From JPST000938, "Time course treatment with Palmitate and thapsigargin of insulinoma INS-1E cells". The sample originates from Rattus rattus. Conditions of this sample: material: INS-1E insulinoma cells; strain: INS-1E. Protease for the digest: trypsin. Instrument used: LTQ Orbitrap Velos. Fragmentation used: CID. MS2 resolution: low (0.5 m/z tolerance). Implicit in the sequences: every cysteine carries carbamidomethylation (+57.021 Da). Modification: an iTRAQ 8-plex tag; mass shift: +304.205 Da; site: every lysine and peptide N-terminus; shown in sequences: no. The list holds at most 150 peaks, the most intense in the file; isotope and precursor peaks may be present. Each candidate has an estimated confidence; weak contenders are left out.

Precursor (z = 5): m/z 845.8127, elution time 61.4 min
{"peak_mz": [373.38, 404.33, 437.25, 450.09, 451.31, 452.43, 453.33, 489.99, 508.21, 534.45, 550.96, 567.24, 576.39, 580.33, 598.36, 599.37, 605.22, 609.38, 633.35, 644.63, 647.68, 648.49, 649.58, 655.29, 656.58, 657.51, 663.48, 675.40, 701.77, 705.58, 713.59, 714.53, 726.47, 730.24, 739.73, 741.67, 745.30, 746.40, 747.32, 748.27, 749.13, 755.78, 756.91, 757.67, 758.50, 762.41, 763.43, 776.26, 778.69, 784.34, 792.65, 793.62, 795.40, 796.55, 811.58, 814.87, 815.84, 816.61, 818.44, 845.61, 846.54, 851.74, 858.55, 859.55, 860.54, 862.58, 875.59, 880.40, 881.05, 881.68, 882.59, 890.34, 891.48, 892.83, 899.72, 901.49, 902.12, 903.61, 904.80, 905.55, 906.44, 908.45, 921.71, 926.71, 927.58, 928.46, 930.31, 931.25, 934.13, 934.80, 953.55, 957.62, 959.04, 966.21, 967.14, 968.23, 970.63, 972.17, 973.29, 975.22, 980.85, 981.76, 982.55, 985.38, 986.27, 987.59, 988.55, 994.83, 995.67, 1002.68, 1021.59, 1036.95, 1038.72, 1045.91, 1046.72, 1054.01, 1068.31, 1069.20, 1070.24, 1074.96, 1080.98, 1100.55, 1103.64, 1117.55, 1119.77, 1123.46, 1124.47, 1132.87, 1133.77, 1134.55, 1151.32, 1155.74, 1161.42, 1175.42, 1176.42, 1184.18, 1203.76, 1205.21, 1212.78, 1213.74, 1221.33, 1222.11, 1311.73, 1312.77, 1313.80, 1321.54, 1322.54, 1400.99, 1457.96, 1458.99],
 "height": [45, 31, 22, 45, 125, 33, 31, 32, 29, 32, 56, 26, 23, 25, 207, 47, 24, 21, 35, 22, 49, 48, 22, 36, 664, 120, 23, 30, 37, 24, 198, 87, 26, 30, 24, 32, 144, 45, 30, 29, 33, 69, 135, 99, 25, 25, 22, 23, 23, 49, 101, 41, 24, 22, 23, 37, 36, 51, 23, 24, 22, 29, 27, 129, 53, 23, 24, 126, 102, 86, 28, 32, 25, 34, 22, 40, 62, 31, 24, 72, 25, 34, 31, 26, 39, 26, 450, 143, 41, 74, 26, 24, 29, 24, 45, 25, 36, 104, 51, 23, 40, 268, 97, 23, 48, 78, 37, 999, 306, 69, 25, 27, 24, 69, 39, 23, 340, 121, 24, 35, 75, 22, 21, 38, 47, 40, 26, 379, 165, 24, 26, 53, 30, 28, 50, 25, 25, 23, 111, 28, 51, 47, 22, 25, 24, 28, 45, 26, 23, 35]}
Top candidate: VFPDQFIHLGGDEVEFECW(diox)ASNPNIQNFM(ox)K, probability 90%
Calculated mass: 4224.0182 Da; Precursor mass error: +2.1 ppm; Bond coverage: 17 of 29; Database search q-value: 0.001; Stretches of unproven order: F2-E13, P23-N24
Fragment matches:
- b15++, 994.83
- y8++, 656.58
- b14++, 930.31
- b17++, 1132.87
- b16++, 1068.31
- y13++, 981.76
- y2+, 598.36
- y9++, 713.59
- y3+, 745.30
- y10++, 756.91
- y4+, 859.55
- b13++, 880.40
- y1+, 451.31
- b18++, 1212.78
- y11++, 792.65
- y5+, 987.59
- y4+ isotope, 860.54
- y2+ isotope, 599.37
- y3+ isotope, 746.40
- y5+ isotope, 988.55
- y1+ isotope, 452.43
- b1+, 404.33
- y6+, 1100.55
- y8+, 1311.73